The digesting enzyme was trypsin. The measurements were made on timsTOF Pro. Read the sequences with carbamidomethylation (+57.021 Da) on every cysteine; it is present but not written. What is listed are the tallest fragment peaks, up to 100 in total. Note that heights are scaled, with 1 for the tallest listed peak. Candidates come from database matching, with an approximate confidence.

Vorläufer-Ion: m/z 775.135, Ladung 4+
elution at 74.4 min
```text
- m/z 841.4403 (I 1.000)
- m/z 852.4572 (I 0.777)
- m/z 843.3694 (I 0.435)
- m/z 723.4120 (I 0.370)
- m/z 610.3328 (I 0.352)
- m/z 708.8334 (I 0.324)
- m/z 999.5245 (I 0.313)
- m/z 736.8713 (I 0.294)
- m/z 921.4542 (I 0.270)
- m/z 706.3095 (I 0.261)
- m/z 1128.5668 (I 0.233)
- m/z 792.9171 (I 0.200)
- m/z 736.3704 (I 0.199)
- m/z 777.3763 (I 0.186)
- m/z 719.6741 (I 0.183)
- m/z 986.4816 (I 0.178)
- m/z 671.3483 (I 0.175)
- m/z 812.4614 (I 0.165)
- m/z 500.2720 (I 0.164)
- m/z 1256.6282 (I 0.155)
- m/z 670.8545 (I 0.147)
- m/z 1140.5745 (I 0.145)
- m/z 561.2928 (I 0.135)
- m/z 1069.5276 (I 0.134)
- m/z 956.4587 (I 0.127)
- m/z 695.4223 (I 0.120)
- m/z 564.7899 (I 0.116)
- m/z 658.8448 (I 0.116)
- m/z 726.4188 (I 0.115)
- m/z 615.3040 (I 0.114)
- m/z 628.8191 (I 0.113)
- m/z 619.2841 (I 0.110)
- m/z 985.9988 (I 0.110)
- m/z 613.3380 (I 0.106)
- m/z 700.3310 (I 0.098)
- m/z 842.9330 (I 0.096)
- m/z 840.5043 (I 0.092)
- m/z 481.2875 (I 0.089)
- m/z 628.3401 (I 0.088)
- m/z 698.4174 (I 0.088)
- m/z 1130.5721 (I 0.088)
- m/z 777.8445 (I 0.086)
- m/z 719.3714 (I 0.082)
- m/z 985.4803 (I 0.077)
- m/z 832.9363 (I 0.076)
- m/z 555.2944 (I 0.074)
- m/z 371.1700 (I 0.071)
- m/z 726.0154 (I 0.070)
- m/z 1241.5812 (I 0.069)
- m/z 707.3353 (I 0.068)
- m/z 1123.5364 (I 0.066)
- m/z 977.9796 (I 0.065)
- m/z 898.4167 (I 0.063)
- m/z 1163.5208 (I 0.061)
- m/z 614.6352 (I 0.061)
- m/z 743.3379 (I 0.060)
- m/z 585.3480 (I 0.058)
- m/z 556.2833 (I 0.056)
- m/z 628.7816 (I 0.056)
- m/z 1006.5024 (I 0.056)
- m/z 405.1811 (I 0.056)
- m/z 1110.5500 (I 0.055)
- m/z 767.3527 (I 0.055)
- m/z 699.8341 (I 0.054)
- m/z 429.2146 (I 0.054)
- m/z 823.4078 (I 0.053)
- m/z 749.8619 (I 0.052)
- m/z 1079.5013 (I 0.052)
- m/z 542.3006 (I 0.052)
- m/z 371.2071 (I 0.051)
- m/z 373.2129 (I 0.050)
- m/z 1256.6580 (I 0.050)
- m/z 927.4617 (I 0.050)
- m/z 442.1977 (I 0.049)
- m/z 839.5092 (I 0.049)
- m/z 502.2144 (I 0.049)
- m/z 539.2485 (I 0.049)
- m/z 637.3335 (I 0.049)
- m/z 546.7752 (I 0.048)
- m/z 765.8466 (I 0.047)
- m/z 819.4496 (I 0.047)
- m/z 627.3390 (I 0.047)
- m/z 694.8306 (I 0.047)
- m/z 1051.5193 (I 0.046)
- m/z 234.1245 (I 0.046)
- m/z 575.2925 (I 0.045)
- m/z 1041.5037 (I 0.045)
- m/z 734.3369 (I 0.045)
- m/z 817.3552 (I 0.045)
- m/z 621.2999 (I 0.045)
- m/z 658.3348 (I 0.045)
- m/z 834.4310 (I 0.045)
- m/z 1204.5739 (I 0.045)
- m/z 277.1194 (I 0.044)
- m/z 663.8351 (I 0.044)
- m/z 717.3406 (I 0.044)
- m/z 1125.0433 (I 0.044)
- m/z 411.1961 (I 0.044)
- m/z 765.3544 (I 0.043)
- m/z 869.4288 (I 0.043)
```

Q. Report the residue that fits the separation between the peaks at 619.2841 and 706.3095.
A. The gap is 87.0254, which matches serine (S), residue mass 87.0320.

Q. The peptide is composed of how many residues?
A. 26 amino acid residues.

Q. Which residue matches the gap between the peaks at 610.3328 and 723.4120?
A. The spacing comes out at 113.0792. That corresponds to leucine or isoleucine (L/I), residue mass 113.0841.

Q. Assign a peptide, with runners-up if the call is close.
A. RPVQEIEFEQCPIMSLALLHSSNNER
Confidence in the match: confident

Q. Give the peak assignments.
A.
277.1194	internal-EF
429.2146	internal-PIMS
481.2875	b4
500.2720	b8²⁺
502.2144	internal-CPIM
542.3006	internal-PIMSL
556.2833	b9-NH3²⁺
561.2928	y15³⁺
564.7899	b9²⁺
610.3328	b5
613.3380	internal-PIMSLA
614.6352	y16³⁺
619.2841	y5
627.3390	y11²⁺
628.8191	b10²⁺
670.8545	y12²⁺
695.4223	a6
699.8341	b11-H2O²⁺
700.3310	y18³⁺
706.3095	y6
708.8334	b11²⁺
723.4120	b6
736.3704	y13²⁺
736.8713	y13²⁺ isotope
792.9171	y14²⁺
832.9363	y15-NH3²⁺
834.4310	b7-H2O
841.4403	y15²⁺
843.3694	y7
852.4572	b7
921.4542	y16²⁺
956.4587	y8
985.4803	y17²⁺
999.5245	b8
1006.5024	b17-NH3²⁺
1041.5037	y18-NH3²⁺
1051.5193	y9-H2O
1069.5276	y9
1110.5500	b9-H2O
1123.5364	y19²⁺
1128.5668	b9
1140.5745	y10
1256.6282	b10

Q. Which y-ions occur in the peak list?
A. y5, y6, y7, y8, y9, y10, y11, y12, y13, y14, y15, y16, y17, y18 and y19.

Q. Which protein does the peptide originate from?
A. Uncharacterized protein (EDS130_LOCUS13202, A0A814ECV5, Adineta ricciae), residues 227 to 252 (other genes whose proteins hold it: 2).